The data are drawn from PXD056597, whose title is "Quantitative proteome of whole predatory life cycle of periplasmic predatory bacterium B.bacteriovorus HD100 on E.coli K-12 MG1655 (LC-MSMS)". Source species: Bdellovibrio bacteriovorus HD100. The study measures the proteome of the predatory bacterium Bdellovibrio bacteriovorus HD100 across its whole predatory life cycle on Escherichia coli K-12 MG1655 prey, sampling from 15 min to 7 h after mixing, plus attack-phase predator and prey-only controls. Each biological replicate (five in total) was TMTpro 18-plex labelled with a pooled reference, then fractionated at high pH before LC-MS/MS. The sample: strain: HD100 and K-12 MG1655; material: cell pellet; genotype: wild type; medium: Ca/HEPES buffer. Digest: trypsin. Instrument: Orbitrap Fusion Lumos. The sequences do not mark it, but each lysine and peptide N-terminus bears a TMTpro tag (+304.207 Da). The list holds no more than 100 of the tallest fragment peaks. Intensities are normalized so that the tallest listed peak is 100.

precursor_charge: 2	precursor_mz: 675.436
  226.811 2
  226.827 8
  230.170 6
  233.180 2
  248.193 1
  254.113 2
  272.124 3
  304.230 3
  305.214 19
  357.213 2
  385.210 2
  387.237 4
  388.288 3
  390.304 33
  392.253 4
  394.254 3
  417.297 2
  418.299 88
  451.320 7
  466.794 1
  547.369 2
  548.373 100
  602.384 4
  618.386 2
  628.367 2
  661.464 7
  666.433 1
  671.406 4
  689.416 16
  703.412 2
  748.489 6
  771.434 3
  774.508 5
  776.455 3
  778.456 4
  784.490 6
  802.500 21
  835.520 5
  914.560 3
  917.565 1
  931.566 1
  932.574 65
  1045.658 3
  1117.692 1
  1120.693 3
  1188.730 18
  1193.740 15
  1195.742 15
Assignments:
451.320,y1
548.373,y2
661.464,y3
748.489,y4
835.520,y5
932.574,y6
466.794,y6 2+
418.299,b1
602.384,b3
689.416,b4
802.500,b5
914.560,y6-H2O
671.406,b4-H2O
784.490,b5-H2O
390.304,a1
774.508,a5
666.433,precursor-H2O 2+
254.113,internal PSS-H2O
272.124,internal PSS
385.210,internal PSSL
305.214,cleaved tag
Proposed peptides:
#1 LPSSLPK	99%
Monoisotopic mass: 1348.8575 Da | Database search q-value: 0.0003 | Protein: A rare lipoprotein A (rlpA, Q6MI39) | Organism: Bdellovibrio bacteriovorus | Precursor neutral mass: 1348.857 Da | Stretches of unproven order: none